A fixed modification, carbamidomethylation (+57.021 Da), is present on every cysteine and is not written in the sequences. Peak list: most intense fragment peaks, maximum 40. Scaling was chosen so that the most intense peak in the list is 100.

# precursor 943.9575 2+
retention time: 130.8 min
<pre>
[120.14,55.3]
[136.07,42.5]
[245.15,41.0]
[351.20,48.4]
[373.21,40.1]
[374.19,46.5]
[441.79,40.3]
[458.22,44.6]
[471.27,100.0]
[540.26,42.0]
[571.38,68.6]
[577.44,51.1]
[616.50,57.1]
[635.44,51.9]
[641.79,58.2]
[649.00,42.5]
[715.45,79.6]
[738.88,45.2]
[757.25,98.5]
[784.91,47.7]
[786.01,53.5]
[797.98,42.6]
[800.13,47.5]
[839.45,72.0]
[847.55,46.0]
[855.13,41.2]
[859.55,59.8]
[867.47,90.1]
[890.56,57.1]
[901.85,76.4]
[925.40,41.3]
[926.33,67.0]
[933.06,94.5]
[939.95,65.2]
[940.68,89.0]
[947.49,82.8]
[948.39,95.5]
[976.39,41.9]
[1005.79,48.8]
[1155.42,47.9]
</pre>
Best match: EAADAIDAEGASAPLMELL (highly likely, 90%)
Modifications: none | Formula: C80H131N19O31S | Precursor mass error: +1.3 ppm | Intensity explained: 16% | Cleavages seen: 6 of 18 | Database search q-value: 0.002 | Protein match: Junction plakoglobin (JUP, P14923) | Taxon: Homo sapiens | Neutral mass: 1885.900 Da | Peptide ends: one end was not made by the enzyme | Stretches of unproven order: E1-A5, D7-A8, E9-A13, P14-M16
Peak annotations: 245.15 -> y2 | 374.19 -> y3 | 458.22 -> b5 | 571.38 -> b6 | 715.45 -> y6 | 757.25 -> b8

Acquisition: Sample species: Homo sapiens. The sample: material: neuron-derived exosomes from blood plasma; clinical group: Parkinson disease; extract: L1CAM immunocapture, S-trap tryptic digest. enzyme=trypsin. Mass spectrometer Orbitrap Fusion, fragmentation HCD. Fragment masses are of low resolution, good to about 0.5 m/z.